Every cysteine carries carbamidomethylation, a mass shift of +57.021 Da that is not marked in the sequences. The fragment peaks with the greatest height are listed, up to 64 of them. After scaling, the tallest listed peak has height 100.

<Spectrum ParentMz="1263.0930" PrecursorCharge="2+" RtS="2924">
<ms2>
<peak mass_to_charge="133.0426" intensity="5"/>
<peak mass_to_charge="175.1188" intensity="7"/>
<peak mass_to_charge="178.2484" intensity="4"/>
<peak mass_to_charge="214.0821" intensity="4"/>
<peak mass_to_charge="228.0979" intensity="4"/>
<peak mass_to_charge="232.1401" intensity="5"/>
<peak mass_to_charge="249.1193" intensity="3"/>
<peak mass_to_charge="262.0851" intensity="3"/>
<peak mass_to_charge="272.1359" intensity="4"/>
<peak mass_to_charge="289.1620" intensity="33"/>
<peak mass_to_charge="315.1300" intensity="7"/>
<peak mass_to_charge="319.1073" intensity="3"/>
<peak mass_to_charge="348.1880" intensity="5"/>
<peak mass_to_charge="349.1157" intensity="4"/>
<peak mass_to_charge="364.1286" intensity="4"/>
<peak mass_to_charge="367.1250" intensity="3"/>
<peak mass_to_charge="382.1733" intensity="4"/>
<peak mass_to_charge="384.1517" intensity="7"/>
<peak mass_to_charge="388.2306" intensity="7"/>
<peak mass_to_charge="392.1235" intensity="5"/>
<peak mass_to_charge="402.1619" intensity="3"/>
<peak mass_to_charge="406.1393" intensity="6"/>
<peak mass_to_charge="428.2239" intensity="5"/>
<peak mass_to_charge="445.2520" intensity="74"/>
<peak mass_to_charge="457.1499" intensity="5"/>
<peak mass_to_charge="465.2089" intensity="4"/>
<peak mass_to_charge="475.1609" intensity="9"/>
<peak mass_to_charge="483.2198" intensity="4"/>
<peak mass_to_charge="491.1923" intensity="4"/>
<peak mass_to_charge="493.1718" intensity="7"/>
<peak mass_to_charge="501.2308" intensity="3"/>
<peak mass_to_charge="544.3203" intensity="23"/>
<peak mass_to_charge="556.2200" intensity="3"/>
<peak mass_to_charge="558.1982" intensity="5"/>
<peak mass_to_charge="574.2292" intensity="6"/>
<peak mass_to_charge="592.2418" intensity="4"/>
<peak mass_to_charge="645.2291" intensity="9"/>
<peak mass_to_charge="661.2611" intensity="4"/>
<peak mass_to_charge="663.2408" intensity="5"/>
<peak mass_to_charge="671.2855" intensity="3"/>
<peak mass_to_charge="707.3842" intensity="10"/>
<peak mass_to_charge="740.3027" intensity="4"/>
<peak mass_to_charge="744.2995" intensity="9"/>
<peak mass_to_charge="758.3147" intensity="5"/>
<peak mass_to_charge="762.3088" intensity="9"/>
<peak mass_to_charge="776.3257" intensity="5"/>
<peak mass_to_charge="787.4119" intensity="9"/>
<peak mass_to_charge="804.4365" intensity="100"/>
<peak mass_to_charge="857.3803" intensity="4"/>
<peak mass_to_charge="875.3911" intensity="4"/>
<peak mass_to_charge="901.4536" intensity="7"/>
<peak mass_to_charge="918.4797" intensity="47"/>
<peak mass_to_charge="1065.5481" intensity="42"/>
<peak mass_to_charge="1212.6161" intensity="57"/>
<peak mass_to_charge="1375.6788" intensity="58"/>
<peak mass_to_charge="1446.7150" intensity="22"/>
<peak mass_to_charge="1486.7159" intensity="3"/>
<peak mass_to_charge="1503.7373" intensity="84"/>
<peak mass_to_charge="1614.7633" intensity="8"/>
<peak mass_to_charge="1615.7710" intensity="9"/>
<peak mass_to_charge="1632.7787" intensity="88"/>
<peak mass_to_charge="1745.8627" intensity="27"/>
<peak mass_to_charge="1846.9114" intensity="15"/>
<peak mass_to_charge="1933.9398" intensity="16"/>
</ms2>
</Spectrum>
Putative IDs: {"VSSGCTSTIEGAYFFNPYVGVGGR": "99%"}
Mods: only the fixed ones; Elemental formula: C112H165N29O36S; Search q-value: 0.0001; Protein's organism: Prevotella intermedia; Order not shown by the fragments: V1-C5
Labelled peaks:
m/z 175.1188: y1
m/z 232.1401: y2
m/z 289.1620: y3
m/z 388.2306: y4
m/z 445.2520: y5
m/z 544.3203: y6
m/z 707.3842: y7
m/z 804.4365: y8
m/z 918.4797: y9
m/z 1065.5481: y10
m/z 1212.6161: y11
m/z 1375.6788: y12
m/z 1446.7150: y13
m/z 1503.7373: y14
m/z 1632.7787: y15
m/z 1745.8627: y16
m/z 1846.9114: y17
m/z 1933.9398: y18
m/z 491.1923: b5
m/z 592.2418: b6
m/z 272.1359: y3-NH3
m/z 428.2239: y5-NH3
m/z 787.4119: y8-NH3
m/z 901.4536: y9-NH3
m/z 1486.7159: y14-NH3
m/z 1614.7633: y15-H2O
m/z 574.2292: b6-H2O
m/z 661.2611: b7-H2O
m/z 762.3088: b8-H2O
m/z 875.3911: b9-H2O
m/z 262.0851: internal CT
m/z 319.1073: internal GCT
m/z 349.1157: internal CTS
m/z 382.1733: internal AYF
m/z 392.1235: internal SSGC
m/z 406.1393: internal SGCT
m/z 133.0426: C(cam) immonium
m/z 1615.7710: y15-H2O M+1

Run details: The sample originates from Prevotella intermedia ATCC 25611 = DSM 20706. Experimental condition: strain: ATCC 25611. Cleavage enzyme: trypsin. Instrument | Orbitrap Fusion Lumos.